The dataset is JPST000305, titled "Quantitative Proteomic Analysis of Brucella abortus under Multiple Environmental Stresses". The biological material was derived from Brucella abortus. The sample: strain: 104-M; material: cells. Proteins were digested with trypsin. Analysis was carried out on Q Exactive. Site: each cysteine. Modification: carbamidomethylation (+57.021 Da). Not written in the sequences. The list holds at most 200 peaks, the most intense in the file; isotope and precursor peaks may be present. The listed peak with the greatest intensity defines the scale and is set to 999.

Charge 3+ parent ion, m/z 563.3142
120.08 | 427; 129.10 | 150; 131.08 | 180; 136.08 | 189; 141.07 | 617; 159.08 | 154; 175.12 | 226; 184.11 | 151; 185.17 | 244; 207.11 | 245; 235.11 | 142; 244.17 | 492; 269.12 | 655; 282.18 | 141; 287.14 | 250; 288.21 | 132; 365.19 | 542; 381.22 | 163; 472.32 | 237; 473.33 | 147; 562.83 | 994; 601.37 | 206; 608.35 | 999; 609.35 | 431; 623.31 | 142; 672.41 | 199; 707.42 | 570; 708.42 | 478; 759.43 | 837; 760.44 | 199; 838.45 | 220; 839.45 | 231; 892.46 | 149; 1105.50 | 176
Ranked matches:
- VLSIGTDGSVSAEALIR	strong
Modified residues: none | Calculated mass: 1686.9152 Da | Error: +3.3 ppm | Explained intensity: 23% | Source protein: Beta-ketoacyl synthase (BruAb1_0865, Q57DQ3) | Position in protein: 197-213 | Protein's organism: Brucella abortus | Observed mass: 1686.921 Da
Peak annotations: 175.12: y1+ | 185.17: a2+ | 282.18: b3-H2O+ | 288.21: y2+ | 472.32: y4+ | 473.33: y4+ iso1 | 601.37: y5+ | 672.41: y6+ | 759.43: y7+ | 760.44: y7+ iso1